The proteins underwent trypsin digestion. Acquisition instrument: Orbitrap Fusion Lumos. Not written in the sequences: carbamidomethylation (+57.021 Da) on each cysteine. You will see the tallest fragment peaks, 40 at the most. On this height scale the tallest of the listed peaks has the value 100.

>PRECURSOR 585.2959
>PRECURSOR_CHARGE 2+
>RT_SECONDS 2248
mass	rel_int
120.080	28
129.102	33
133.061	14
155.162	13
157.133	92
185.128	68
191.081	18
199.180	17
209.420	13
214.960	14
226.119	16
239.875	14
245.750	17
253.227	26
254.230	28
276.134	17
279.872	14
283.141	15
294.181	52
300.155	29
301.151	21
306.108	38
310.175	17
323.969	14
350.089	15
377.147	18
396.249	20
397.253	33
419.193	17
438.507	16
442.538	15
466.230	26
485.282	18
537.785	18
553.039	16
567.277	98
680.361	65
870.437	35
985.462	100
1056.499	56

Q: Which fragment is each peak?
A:
y2 +FK	294.18
y4 +GD	466.23
y5 +T	567.28
y6 +L	680.36
y7 +W[Trp->Kynurenin]	870.44
y8 +D	985.46
y9 +A	1056.50
b2 +LA	185.13
b3 +D	300.16
y1-H2O	129.10
a2	157.13
internal DW[Trp->Kynurenin]	306.11
internal ADW[Trp->Kynurenin]	377.15
internal DW[Trp->Kynurenin]L	419.19
Imm-F	120.08

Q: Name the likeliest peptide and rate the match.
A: LADW[Trp->Kynurenin]LTGDFK (prob. 90%)

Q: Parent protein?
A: SusC-like TonB-dependent receptor (Fjoh_4814, A5FAF5), residues 387 to 396.

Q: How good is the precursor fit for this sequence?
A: The error is +0.7 ppm, given a calculated m/z of 585.2955.